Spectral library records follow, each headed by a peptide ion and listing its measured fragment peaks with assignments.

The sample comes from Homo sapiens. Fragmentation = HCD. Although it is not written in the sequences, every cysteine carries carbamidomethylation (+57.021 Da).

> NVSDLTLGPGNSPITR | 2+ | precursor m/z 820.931
127.086  0.03
129.102  0.05
141.102  0.03
169.097  0.06
175.119  0.06 [y1]
186.123  0.31 [a2]
197.092  0.03 [b2-NH3]
197.128  0.06 [internal LT-H2O]
201.123  0.03
207.079  0.02
214.118  0.19 [b2]
215.139  0.03 [internal LT]
218.149  0.05
228.134  0.05
235.074  0.12
254.187  0.02
276.166  0.03 [y2]
284.123  0.02 [b3-NH3]
311.171  0.03
312.154  0.02
316.150  0.06 [internal SDL]
329.181  0.07
381.178  0.03
399.190  0.09
410.240  0.05
416.175  0.09 [b4]
448.236  0.03
484.236  0.03
486.303  0.16 [y4]
505.262  0.12
527.283  0.06
529.259  0.06 [b5]
573.334  0.12 [y5]
577.262  0.02
595.272  0.06
602.281  0.03
612.297  0.07 [b6-H2O]
613.287  0.08 [b6-NH3]
619.301  0.13
630.310  0.07 [b6]
683.869  0.02
687.378  0.05 [y6]
708.354  0.06
725.379  0.05 [b7-H2O]
732.388  0.17
744.393  0.05 [y7]
824.433  0.05 [y8-NH3]
841.451  0.63 [y8]
843.442  0.09
861.430  0.14
880.467  0.06 [y9-H2O]
881.444  0.10 [y9-NH3]
898.471  1.00 [y9]
974.513  0.17
1011.556  0.32 [y10]
1086.547  0.02
1103.546  0.10
1104.569  0.03
1112.605  0.27 [y11]
1225.699  0.05 [y12]
1340.695  0.03
1341.721  0.02
1350.666  0.03
1427.740  0.08 [y14]
Est. probability: 99%

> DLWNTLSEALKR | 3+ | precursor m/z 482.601
129.104  0.03
130.066  0.05
132.082  0.08
138.092  0.02
141.103  0.07
143.083  0.02
156.103  0.04
158.061  0.02
159.093  0.62 [immonium W]
170.061  0.08
171.078  0.02
175.120  0.13 [y1]
183.114  0.08
184.098  0.02
187.088  0.04
187.146  0.07 [internal TL-CO]
188.105  0.05 [internal NT-CO]
198.089  0.02 [internal NT-H2O]
201.125  1.00 [a2]
214.099  0.06
215.141  0.02 [internal TL]
216.100  0.08 [internal NT]
229.120  0.09 [b2]
244.173  0.02 [y4 2+]
284.105  0.14
284.159  0.03
288.121  0.02 [internal SEA]
301.132  0.10 [internal WN]
303.216  0.04 [y2]
311.174  0.03
352.211  0.05 [y6 2+]
369.194  0.04
384.169  0.03 [internal WNT-H2O]
385.153  0.02
394.883  0.03
395.213  0.04
400.887  0.08
402.179  0.05 [internal WNT]
408.753  0.07 [y7 2+]
416.301  0.05 [y3]
450.272  0.09 [y8-H2O 2+]
459.278  0.10 [y8 2+]
487.339  0.14 [y4]
498.783  0.02
507.295  0.07 [y9-H2O 2+]
507.789  0.10 [y9-NH3 2+]
516.301  0.18 [y9 2+]
591.821  0.06
592.318  0.07
600.335  0.04 [y10-H2O 2+]
600.828  0.17 [y10-NH3 2+]
609.341  0.16 [y10 2+]
616.383  0.13 [y5]
670.875  0.02
685.405  0.02 [y6-H2O]
686.393  0.02 [y6-NH3]
703.415  0.56 [y6]
715.414  0.02
816.499  0.22 [y7]
917.548  0.20 [y8]
1014.570  0.03 [y9-NH3]
1031.592  0.08 [y9]
1042.566  0.02
1043.584  0.03
Est. probability: 99%

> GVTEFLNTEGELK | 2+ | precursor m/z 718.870
110.072  0.05
120.082  0.45 [immonium F]
129.103  0.63 [a2]
136.077  0.08
147.114  0.17 [y1]
157.098  0.29 [b2]
159.093  0.07
175.121  0.19
191.119  0.06
199.182  0.24
201.088  0.15
203.105  0.26 [internal TE-CO]
213.089  0.09 [internal TE-H2O]
213.125  0.05
215.141  0.09 [internal EL-CO]
227.104  0.05
227.177  0.09
229.121  0.05
231.099  0.56 [internal TE]
233.167  0.07
240.137  0.32 [b3-H2O]
242.152  0.05
243.135  0.06 [internal EL]
258.147  0.28 [b3]
260.199  0.22 [y2]
263.142  0.05
296.163  0.05
310.178  0.08
330.171  0.05 [y6-NH3 2+]
341.182  0.06
342.206  0.05
343.206  0.08
369.178  0.25 [b4-H2O]
378.169  0.22 [internal TEF]
446.264  0.36 [y4]
454.977  0.05
506.263  0.05
516.249  0.07 [b5-H2O]
520.318  0.08
537.320  0.05
553.848  0.05
556.264  0.26
568.763  0.05
575.306  0.08 [y5]
626.281  0.06
644.277  0.06
647.344  0.05 [b6]
652.785  0.05
661.795  0.17
676.357  0.36 [y6]
704.337  0.15
723.374  0.05
772.394  0.08 [y7-H2O]
773.371  0.26 [y7-NH3]
790.400  0.87 [y7]
847.427  0.06
866.548  0.08
886.456  0.16 [y8-NH3]
903.483  0.73 [y8]
996.630  0.60
1033.534  0.07 [y9-NH3]
1050.557  1.00 [y9]
1179.599  0.24 [y10]
1280.627  0.27
Est. probability: 99%

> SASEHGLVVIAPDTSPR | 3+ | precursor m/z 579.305
101.072  0.06
102.056  0.07 [immonium E]
110.072  0.23 [immonium H]
115.087  0.07
120.081  0.17
129.066  0.07
129.102  0.73
130.087  0.16
136.076  0.11
141.102  0.08
143.119  0.09
147.113  0.20
158.092  0.09 [y1-NH3]
159.077  0.05 [b2]
169.134  0.05
175.119  0.37 [y1]
183.149  0.12
185.092  0.14 [internal SP]
185.129  0.05 [internal IA]
185.165  0.09
197.128  0.07
199.181  0.05
201.124  0.08
212.103  0.05
212.139  0.06
213.087  0.22 [internal PD]
215.139  0.11
240.135  0.06
243.134  0.06
255.145  0.25 [y2-NH3]
272.172  0.12 [y2]
288.204  0.07
290.144  0.10
327.664  0.14 [y6-H2O 2+]
336.669  0.44 [y6 2+]
359.203  0.08 [y3]
377.196  0.06
442.240  0.06 [y4-H2O]
460.252  1.00 [y4]
484.216  0.08 [a5]
512.209  0.11 [b5]
536.272  0.10
537.275  0.10
551.222  0.05 [b6-H2O]
557.269  0.08 [y5-H2O]
569.230  0.22 [b6]
575.279  0.42 [y5]
654.319  0.15 [y6-H2O]
664.301  0.09 [b7-H2O]
672.331  1.00 [y6]
678.290  0.10
682.314  0.47 [b7]
743.349  0.27
753.386  0.17 [a8]
763.371  0.11 [b8-H2O]
781.383  0.75 [b8]
791.388  0.05
817.414  0.06
852.440  0.06
856.454  0.18 [y8]
862.438  0.07 [b9-H2O]
880.453  0.55 [b9]
888.434  0.12
993.539  0.05 [b10]
Est. probability: 99%

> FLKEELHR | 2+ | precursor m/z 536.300
110.072  0.12 [immonium H]
117.066  0.27
120.081  0.31 [immonium F]
127.051  0.22
129.103  0.75
130.051  0.06
145.061  0.35
156.593  0.06
167.056  0.10
171.077  0.05
171.149  0.07
175.119  0.48 [y1]
189.087  0.17
199.072  0.07
213.137  0.10
217.082  0.15
231.114  0.08
233.165  0.26 [a2]
240.135  0.07
242.187  0.14 [internal LK]
249.124  0.18
256.093  0.30
264.135  0.07
274.103  0.14
277.118  0.14
299.062  0.52
312.178  0.37 [y2]
358.204  0.06
359.029  0.07
394.881  0.24
395.216  0.24
395.548  0.12
397.714  0.15 [y6-NH3 2+]
406.226  0.58 [y6 2+]
415.038  0.17
423.891  0.06
425.263  0.34 [y3]
429.895  0.08
430.228  0.15
431.271  0.07
436.896  0.06
437.228  0.08
442.899  0.14
443.231  0.12
443.568  0.07
448.903  0.10
449.239  0.08
453.762  0.06 [y7-H2O 2+]
462.768  0.53 [y7 2+]
554.305  0.44 [y4]
583.311  0.06
591.819  0.42
600.824  0.51
629.332  0.06 [b5-H2O]
644.342  0.07
665.330  0.09
672.851  0.30
683.349  1.00 [y5]
794.414  0.08 [y6-NH3]
795.428  0.15
811.444  0.74 [y6]
861.524  0.06
920.438  0.06
924.527  0.19 [y7]
Est. probability: 99%

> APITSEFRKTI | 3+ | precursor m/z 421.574
120.080  0.15 [immonium F]
129.102  0.34
130.086  0.34
141.102  0.48 [a2]
142.122  0.16
143.118  0.16
147.112  0.32
155.081  0.14
161.091  0.13
169.097  0.27 [b2]
171.076  0.07
171.113  0.23
173.128  0.12
175.118  0.08
183.149  1.00
187.144  0.27
189.086  0.14
201.123  0.09
211.144  0.26
215.138  0.22 [y2-H2O]
225.159  0.09
233.164  0.07
262.150  0.09
268.165  0.19
268.211  0.07
272.171  0.08
312.190  0.09 [internal PIT]
325.228  0.09
332.709  0.29 [y5 2+]
375.235  0.17
397.231  0.09 [y6 2+]
397.895  0.31 [y10 3+]
404.273  0.08
440.745  0.26 [y7 2+]
472.286  0.36
474.303  0.25
482.263  0.10 [y8-H2O 2+]
482.768  0.10 [y8-H2O 2+ isotope]
491.270  0.95 [y8 2+]
517.346  0.07 [y4]
536.318  0.11
538.808  0.10 [y9-H2O 2+]
544.318  0.10
547.812  0.37 [y9 2+]
571.351  0.12
575.350  0.78
596.842  0.07
621.299  0.09
646.403  0.08 [y5-H2O]
664.410  0.33 [y5]
672.400  0.18
674.417  0.26
722.346  0.11
731.438  0.66
734.381  0.09
743.440  0.07
752.394  0.09
775.445  0.08 [y6-H2O]
793.451  0.21 [y6]
807.435  0.09
835.431  0.17
853.438  0.08
880.486  0.42 [y7]
981.534  0.26 [y8]
Est. probability: 99%